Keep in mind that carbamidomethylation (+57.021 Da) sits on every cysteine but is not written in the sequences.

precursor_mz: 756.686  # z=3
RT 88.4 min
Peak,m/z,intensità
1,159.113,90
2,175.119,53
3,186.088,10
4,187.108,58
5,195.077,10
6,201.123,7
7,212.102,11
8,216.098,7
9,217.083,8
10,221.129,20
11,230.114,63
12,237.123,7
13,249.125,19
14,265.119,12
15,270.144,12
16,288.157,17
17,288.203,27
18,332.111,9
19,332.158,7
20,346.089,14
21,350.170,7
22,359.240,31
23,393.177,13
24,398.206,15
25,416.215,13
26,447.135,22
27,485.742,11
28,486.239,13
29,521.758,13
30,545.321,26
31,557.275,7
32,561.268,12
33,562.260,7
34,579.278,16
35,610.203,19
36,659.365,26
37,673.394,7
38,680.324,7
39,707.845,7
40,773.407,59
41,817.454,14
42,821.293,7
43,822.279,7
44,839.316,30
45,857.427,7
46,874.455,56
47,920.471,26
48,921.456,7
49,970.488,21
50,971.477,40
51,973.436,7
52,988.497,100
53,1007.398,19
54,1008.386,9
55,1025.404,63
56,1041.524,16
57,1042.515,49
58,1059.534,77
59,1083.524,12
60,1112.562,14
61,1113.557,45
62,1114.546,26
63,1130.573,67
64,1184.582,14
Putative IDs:
  SVTQYTDDDIAANTNNWAIR, probability 0.99
Modifications: none; Chemical formula: C96H146N28O36; Intensity explained: 80%; Bonds covered: 16 of 19; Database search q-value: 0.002; Species: Ramazzottius varieornatus; Precursor neutral mass: 2267.036 Da; Cleavage: one end was not made by the enzyme; Residues the ladder does not order: S1-V2
Fragment matches:
- y(8), 988.497
- a(2), 159.113
- y(9), 1059.534
- y(10), 1130.573
- b(9), 1025.404
- internal-TQ, 230.114
- y(6), 773.407
- b(2), 187.108
- y(7), 874.455
- y(1), 175.119
- y(9)-NH3, 1042.515
- y(8)-NH3, 971.477
- y(3), 359.240
- y(2), 288.203
- y(5), 659.365
- y(4), 545.321
- internal-TDDD, 447.135
- y(8)-H2O, 970.488
- b(9)-H2O, 1007.398
- b(3), 288.157
- b(5), 579.278
- y(9)-H2O, 1041.524
- b(4)-H2O, 398.206
- internal-DDD, 346.089
- y(10)-H2O, 1112.562
- internal-TQY, 393.177
- y(9)-NH3(2+), 521.758
- y(8)-NH3(2+), 486.239
- b(4), 416.215
- b(5)-H2O, 561.268
- b(3)-H2O, 270.144
- internal-YT, 265.119
- y(8)-H2O(2+), 485.742
- internal-TQ-H2O, 212.102
- internal-AN, 186.088
- internal-TDD, 332.111
- b(9)-NH3, 1008.386
- internal-TD, 217.083
- y(10)-NH3(2+), 557.275
- b(6), 680.324
- internal-NT, 216.098
- internal-YT-CO, 237.123
- y(7)-NH3, 857.427
- internal-VT, 201.123

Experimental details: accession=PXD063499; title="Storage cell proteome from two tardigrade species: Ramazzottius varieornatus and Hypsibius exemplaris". The study covers Ramazzottius varieornatus and Hypsibius exemplaris. Sample conditions: material: storage cells; treatment: starved 48 h. The enzyme used for digestion was trypsin. For these measurements the instrument was Orbitrap Exploris 480 and fragmentation was done by HCD.